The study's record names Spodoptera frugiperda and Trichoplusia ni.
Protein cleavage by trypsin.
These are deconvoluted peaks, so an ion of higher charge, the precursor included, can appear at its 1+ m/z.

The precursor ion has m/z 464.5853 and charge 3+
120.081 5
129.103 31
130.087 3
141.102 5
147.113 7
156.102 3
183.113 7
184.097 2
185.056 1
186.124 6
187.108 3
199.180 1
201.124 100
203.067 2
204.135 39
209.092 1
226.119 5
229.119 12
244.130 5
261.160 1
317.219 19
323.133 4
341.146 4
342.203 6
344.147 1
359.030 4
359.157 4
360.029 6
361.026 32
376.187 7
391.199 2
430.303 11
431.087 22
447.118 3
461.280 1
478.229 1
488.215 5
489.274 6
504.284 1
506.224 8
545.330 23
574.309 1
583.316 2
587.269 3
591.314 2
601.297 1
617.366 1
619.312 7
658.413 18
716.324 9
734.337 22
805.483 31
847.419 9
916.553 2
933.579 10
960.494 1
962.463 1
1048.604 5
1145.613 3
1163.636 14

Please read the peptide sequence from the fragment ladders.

Charge 3+ and m/z 464.5853 put the neutral mass of the precursor at 1390.734 Da.

We read the y series from the C-terminus, starting from water plus a proton (19.018):
y1 147.113: +128.095 = K
y2 204.135: +57.022 = G
y3 317.219: +113.084 = L/I
y4 430.303: +113.084 = L/I
y5 545.330: +115.027 = D
y6 658.413: +113.083 = L/I
y7 805.483: +147.070 = F
y8 933.579: +128.096 = K
y9 1048.604: +115.025 = D
y10 1163.636: +115.032 = D
Between the last y ion and the whole peptide (MH+): 228.11 = a gap that could be D + L/I, or E + V, or M + P, or N + N

Starting from a proton (1.007), the b series reads from the N-terminus:
b2 229.119: +228.112 = a gap that could be D + L/I, or E + V, or M + P
b3 344.147: +115.028 = D
b5 587.269: +243.122 = a gap that could be D + K, or R + S
b6 734.337: +147.068 = F
b7 847.419: +113.082 = L/I

These singly charged ions give only part of the sequence: (228.112 Da)DDKFLDLLGK. Mass does not tell L from I, so L stands for either.

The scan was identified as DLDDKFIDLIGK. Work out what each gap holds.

Gap 228.112 -> DL (228.111)
The whole peptide comes to 1390.734 Da, against 1390.734 measured.

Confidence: almost certain
Interpreted peaks: {"Imm-F": 120.081, "y1-H2O": 129.103, "y1-NH3": 130.087, "y1": 147.113, "y2-H2O": 186.124, "y2-NH3": 187.108, "a2": 201.124, "y2": 204.135, "b2": 229.119, "internal DK": 244.130, "internal FI": 261.160, "y3": 317.219, "internal IDL": 342.203, "b3": 344.147, "b6-NH3²⁺": 359.157, "internal FID": 376.187, "internal DKF": 391.199, "y4": 430.303, "internal FIDL": 489.274, "internal DKFI": 504.284, "internal DDKF": 506.224, "y5": 545.330, "b5": 587.269, "y6": 658.413, "b6-H2O": 716.324, "b6": 734.337, "y7": 805.483, "b7": 847.419, "y8-NH3": 916.553, "y8": 933.579, "y9": 1048.604, "y10-H2O": 1145.613, "y10": 1163.636}